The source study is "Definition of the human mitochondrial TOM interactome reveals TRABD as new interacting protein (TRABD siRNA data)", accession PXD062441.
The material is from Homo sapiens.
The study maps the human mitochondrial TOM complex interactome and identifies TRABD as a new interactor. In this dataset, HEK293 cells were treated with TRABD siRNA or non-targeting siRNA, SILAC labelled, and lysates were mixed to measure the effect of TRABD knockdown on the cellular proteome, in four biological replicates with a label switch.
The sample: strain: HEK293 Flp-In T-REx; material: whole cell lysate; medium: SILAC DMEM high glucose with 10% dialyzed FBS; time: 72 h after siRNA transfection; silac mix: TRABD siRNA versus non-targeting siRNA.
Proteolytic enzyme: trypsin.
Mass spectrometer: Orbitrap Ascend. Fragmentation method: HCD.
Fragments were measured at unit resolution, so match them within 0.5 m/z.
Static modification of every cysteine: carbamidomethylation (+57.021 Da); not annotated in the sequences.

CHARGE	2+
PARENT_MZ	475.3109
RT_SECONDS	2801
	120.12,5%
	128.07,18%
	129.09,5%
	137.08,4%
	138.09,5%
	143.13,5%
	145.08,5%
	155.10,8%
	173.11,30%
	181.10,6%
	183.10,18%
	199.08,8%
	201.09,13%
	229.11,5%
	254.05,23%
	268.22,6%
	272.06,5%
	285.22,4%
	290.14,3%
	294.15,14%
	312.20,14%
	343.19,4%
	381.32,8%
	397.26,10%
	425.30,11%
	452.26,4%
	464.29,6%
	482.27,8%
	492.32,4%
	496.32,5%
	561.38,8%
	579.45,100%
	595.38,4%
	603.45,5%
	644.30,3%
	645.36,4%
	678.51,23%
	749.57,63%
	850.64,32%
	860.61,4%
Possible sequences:
- VTAVPTLLK(+8.01) (prob. 99%)
PTMs: a heavy SILAC label on K9 | Formula: C38[13C]6H80N8[15N]2O12 | Calculated monoisotopic mass: 948.6099 Da | Precursor error: -2.8 ppm | Intensity explained: 72% | Bond coverage: 8 of 8 | Protein match: Thioredoxin domain-containing protein 17 (TXNDC17, Q9BRA2) | Residues: 90-98 | Species: Homo sapiens | Precursor neutral mass: 948.607 Da | Order taken from the database: none
Fragment ions:
155.10: y1
268.22: y2
381.32: y3
482.27: y4
579.45: y5
290.14: y5++
678.51: y6
749.57: y7
850.64: y8
201.09: b2
272.06: b3
137.08: y1-H2O
138.09: y1-NH3
464.29: y4-H2O
561.38: y5-H2O
183.10: b2-H2O
254.05: b3-H2O
173.11: a2